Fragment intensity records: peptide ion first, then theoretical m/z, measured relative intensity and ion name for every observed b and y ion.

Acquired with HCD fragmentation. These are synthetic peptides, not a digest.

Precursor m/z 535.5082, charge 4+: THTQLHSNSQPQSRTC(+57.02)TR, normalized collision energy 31
> 239.114,405 <b2>
> 359.685,133 <b6++>
> 403.201,22 <b7++>
> 468.220,40 <b4>
> 503.248,168 <y8++>
> 503.739,110 <b9++>
> 520.243,174 <y13+++>
> 537.245,36 <y4>
> 557.938,40 <y14+++>
> 567.278,50 <y9++>
> 567.768,51 <b10++>
> 581.304,73 <b5>
> 610.794,167 <y10++>
> 634.306,999 <y16+++>
> 667.815,190 <y11++>
> 680.324,38 <b12++>
> 711.331,543 <y12++>
> 779.861,125 <y13++>
> 836.403,66 <y14++>

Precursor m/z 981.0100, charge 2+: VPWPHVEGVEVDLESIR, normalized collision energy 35
> 175.119,304 <y1>
> 197.128,386 <b2>
> 288.203,27 <y2>
> 375.235,222 <y3>
> 383.208,156 <b3>
> 480.261,90 <b4>
> 504.278,61 <y4>
> 617.362,760 <y5>
> 672.833,22 <b12++>
> 672.854,22 <y12++>
> 716.388,67 <b6>
> 732.389,144 <y6>
> 741.383,539 <y13++>
> 789.910,795 <y14++>
> 831.457,184 <y7>
> 845.430,44 <b7>
> 882.949,106 <y15++>
> 902.452,39 <b8>
> 931.476,90 <y16++>
> 960.500,291 <y8>
> 1059.568,141 <y9>
> 1116.589,663 <y10>
> 1130.563,36 <b10>
> 1245.632,999 <y11>
> 1344.701,849 <y12>
> 1481.759,253 <y13>
> 1578.812,509 <y14>
> 1764.891,92 <y15>

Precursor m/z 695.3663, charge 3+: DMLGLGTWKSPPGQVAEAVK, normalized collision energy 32
> 147.113,308 <y1>
> 246.181,100 <y2>
> 247.075,999 <b2>
> 317.218,118 <y3>
> 360.159,282 <b3>
> 417.180,359 <b4>
> 446.261,56 <y4>
> 449.753,141 <y9++>
> 498.280,758 <y10++>
> 517.298,210 <y5>
> 530.264,130 <b5>
> 605.843,109 <y12++>
> 616.366,147 <y6>
> 688.333,68 <b7>
> 698.883,79 <y13++>
> 744.425,76 <y7>
> 749.407,70 <y14++>
> 777.917,512 <y15++>
> 801.446,222 <y8>
> 834.459,142 <y16++>
> 862.970,839 <y17++>
> 898.499,574 <y9>
> 919.512,345 <y18++>
> 995.552,909 <y10>
> 1082.584,516 <y11>
> 1089.540,173 <b10>
> 1210.679,92 <y12>

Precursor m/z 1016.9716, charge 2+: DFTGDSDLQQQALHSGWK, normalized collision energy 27
> 147.113,161 <y1>
> 263.103,416 <b2>
> 333.192,178 <y2>
> 364.150,206 <b3>
> 390.214,423 <y3>
> 421.172,89 <b4>
> 477.246,972 <y4>
> 536.199,202 <b5>
> 591.804,25 <y10++>
> 614.305,999 <y5>
> 623.231,118 <b6>
> 648.346,128 <y11++>
> 705.860,111 <y12++>
> 727.389,489 <y6>
> 738.258,326 <b7>
> 749.376,603 <y13++>
> 798.426,657 <y7>
> 806.889,107 <y14++>
> 835.400,409 <y15++>
> 851.342,341 <b8>
> 885.924,889 <y16++>
> 926.484,603 <y8>
> 943.919,34 <b17++>
> 959.458,374 <y17++>
> 979.400,167 <b9>
> 1054.543,699 <y9>
> 1107.459,128 <b10>
> 1182.601,625 <y10>
> 1235.517,77 <b11>
> 1295.686,422 <y11>
> 1306.555,125 <b12>
> 1410.712,216 <y12>
> 1419.639,91 <b13>
> 1497.745,199 <y13>
> 1556.698,183 <b14>
> 1612.771,47 <y14>
> 1643.730,42 <b15>
> 1669.793,122 <y15>
> 1886.830,29 <b17>

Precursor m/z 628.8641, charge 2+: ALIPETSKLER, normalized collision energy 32
> 175.119,84 <y1>
> 185.128,370 <b2>
> 298.213,49 <b3>
> 304.162,9 <y2>
> 367.214,17 <y6++>
> 417.246,32 <y3>
> 431.735,28 <y7++>
> 480.261,999 <y8++>
> 536.803,107 <y9++>
> 545.341,21 <y4>
> 632.373,56 <y5>
> 733.420,182 <y6>
> 862.463,93 <y7>
> 959.516,953 <y8>
> 1072.600,31 <y9>

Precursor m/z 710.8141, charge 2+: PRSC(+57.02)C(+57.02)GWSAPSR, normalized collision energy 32
> 175.119,999 <y1>
> 254.161,482 <b2>
> 359.204,341 <y3>
> 430.241,199 <y4>
> 662.288,317 <y11++>
> 703.352,676 <y6>
> 760.374,176 <y7>
> 920.404,311 <y8>
> 1062.424,686 <b9>
> 1167.467,838 <y10>

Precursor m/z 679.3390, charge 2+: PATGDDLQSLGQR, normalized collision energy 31
> 169.097,999 <b2>
> 175.119,256 <y1>
> 270.145,325 <b3>
> 303.178,71 <y2>
> 327.166,79 <b4>
> 360.199,359 <y3>
> 442.193,177 <b5>
> 473.283,144 <y4>
> 557.220,190 <b6>
> 560.315,472 <y5>
> 595.294,132 <y11++>
> 630.813,74 <y12++>
> 688.374,446 <y6>
> 798.363,79 <b8>
> 801.458,339 <y7>
> 916.485,415 <y8>
> 1031.512,219 <y9>
> 1055.500,89 <b11>
> 1088.533,516 <y10>
> 1189.581,957 <y11>
> 1260.618,494 <y12>

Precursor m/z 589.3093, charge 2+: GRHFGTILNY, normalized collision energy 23
> 182.081,114 <y1>
> 214.130,22 <b2>
> 296.124,341 <y2>
> 328.667,24 <b6++>
> 351.189,39 <b3>
> 385.209,183 <b7++>
> 409.208,109 <y3>
> 441.751,333 <b8++>
> 498.257,120 <b4>
> 498.772,999 <b9++>
> 522.292,24 <y4>
> 555.279,27 <b5>
> 623.340,10 <y5>
> 656.326,72 <b6>
> 680.361,19 <y6>
> 769.410,312 <b7>
> 827.430,26 <y7>
> 882.494,535 <b8>
> 964.489,28 <y8>
> 996.537,76 <b9>

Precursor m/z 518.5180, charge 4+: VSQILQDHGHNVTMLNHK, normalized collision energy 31
> 147.113,225 <y1>
> 187.108,472 <b2>
> 284.172,358 <y2>
> 315.166,95 <b3>
> 365.191,24 <y9+++>
> 372.197,29 <y6++>
> 398.215,208 <y3>
> 410.539,27 <b11+++>
> 428.250,65 <b4>
> 443.562,15 <b12+++>
> 478.753,51 <y8++>
> 510.913,25 <y13+++>
> 511.299,229 <y4>
> 547.282,29 <y9++>
> 548.607,185 <y14+++>
> 558.283,105 <b10++>
> 575.793,120 <y10++>
> 586.302,204 <y15+++>
> 615.305,272 <b11++>
> 628.988,28 <y16+++>
> 642.339,453 <y5>
> 644.322,495 <y11++>
> 657.999,270 <y17+++>
> 701.836,271 <y12++>
> 743.387,981 <y6>
> 765.865,354 <y13++>
> 822.407,999 <y14++>
> 842.455,198 <y7>
> 878.949,688 <y15++>
> 956.498,147 <y8>
> 1093.557,23 <y9>
> 1150.579,64 <y10>

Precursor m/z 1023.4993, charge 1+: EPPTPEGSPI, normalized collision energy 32
> 227.103,477 <b2>
> 229.155,591 <y2>
> 316.187,69 <y3>
> 425.203,200 <b4>
> 522.256,60 <b5>
> 599.304,999 <y6>
> 708.320,46 <b7>
> 795.352,230 <b8>
> 797.404,130 <y8>
> 894.457,313 <y9>

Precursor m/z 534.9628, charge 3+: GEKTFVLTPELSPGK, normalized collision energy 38
> 147.113,136 <y1>
> 187.071,33 <b2>
> 204.134,181 <y2>
> 301.187,999 <y3>
> 315.166,54 <b3>
> 331.679,4 <b6++>
> 364.203,372 <y7++>
> 388.219,345 <y4>
> 388.221,345 <b7++>
> 414.727,15 <y8++>
> 416.214,69 <b4>
> 438.745,15 <b8++>
> 501.303,204 <y5>
> 563.282,136 <b5>
> 594.337,17 <y11++>
> 630.346,208 <y6>
> 662.351,279 <b6>
> 727.398,451 <y7>
> 775.435,104 <b7>
> 828.446,45 <y8>
> 876.483,15 <b8>
> 941.530,5 <y9>